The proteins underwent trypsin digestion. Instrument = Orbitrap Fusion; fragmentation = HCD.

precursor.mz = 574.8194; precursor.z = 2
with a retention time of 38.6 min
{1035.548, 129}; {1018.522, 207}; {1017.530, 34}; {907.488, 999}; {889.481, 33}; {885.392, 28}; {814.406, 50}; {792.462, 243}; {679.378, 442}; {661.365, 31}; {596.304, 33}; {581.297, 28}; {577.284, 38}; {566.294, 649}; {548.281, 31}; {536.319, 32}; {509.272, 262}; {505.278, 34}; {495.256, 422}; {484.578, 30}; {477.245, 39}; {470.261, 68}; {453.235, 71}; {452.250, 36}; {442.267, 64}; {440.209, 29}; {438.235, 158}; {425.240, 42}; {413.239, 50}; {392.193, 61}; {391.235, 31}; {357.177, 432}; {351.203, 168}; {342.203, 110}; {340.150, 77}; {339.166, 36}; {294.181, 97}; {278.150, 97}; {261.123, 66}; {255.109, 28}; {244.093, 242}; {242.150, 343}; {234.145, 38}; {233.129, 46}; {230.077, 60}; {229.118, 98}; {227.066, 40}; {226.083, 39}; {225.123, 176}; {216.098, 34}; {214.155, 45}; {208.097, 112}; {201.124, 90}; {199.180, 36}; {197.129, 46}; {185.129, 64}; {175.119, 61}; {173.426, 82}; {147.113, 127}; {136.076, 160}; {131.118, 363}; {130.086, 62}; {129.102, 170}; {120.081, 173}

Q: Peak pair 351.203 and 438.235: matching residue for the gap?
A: Difference 87.032, in line with serine (S) (residue mass 87.032).

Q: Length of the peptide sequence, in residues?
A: Residues: 11.

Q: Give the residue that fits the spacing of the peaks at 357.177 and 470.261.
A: Observed difference: 113.084. Matching residue: leucine or isoleucine (L/I). Residue mass: 113.084.

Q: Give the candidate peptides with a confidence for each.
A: IQDLLAGSGFK
Confidence: almost certain, 99%
Next best: nothing close

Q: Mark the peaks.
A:
- y1 +K, 147.113
- y2 +F, 294.181
- y3 +G, 351.203
- y4 +S, 438.235
- y5 +G, 495.256
- y6 +A, 566.294
- y7 +L, 679.378
- y8 +L, 792.462
- y9 +D, 907.488
- y10 +Q, 1035.548
- b2 +IQ, 242.150
- b3 +D, 357.177
- b4 +L, 470.261
- y1-H2O, 129.102
- y1-NH3, 130.086
- y5-H2O, 477.245
- y6-H2O, 548.281
- y7-H2O, 661.365
- y9-H2O, 889.481
- y10-H2O, 1017.530
- y10-NH3, 1018.522
- y10-H2O 2+, 509.272
- b2-NH3, 225.123
- b3-H2O, 339.166
- b3-NH3, 340.150
- b4-H2O, 452.250
- b4-NH3, 453.235
- a2, 214.155
- a4, 442.267
- internal LA, 185.129
- internal DL-CO, 201.124
- internal AGS, 216.098
- internal DL, 229.118
- internal QD, 244.093
- internal DLL, 342.203
- internal DLLA, 413.239
- imm F, 120.081